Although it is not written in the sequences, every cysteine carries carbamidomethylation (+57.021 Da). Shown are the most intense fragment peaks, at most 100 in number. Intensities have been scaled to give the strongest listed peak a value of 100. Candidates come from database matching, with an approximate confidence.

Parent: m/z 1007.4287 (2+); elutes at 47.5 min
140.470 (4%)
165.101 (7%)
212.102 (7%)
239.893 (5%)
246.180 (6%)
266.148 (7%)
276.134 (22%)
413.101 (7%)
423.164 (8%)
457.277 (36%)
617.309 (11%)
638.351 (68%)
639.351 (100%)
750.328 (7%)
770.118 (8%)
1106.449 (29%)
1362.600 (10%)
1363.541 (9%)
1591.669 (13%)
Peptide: FQM(+15.99)TQQQVCDDCPNVK
ID confidence: fairly high
Lower-ranked matches: none found
Elemental formula: C81H128N24O30S3
Theoretical neutral mass: 2012.8390 Da
Mass error: +1.9 ppm
Cleavages seen: 7 of 15
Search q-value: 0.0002
Measured neutral mass: 2012.843 Da
Order not fixed by the main ion series: F1-Q2, T4-Q5, V8-D11, P13-N14, V15-K16
Peak assignments: [(246.180, "y2"), (457.277, "y4"), (617.309, "y5"), (1106.449, "y9"), (1362.600, "y11"), (1591.669, "y13"), (276.134, "b2"), (423.164, "b3")]

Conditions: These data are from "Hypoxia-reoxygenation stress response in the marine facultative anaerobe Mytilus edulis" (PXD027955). Sample source (organism): Mytilus edulis. Recorded for this sample: material: digestive gland mitochondria; extract: phosphoprotein enrichment; treatment: hypoxia-reoxygenation (10 min anoxia, 15 min reoxygenation). The digesting enzyme was trypsin. The peptides were measured on Q Exactive.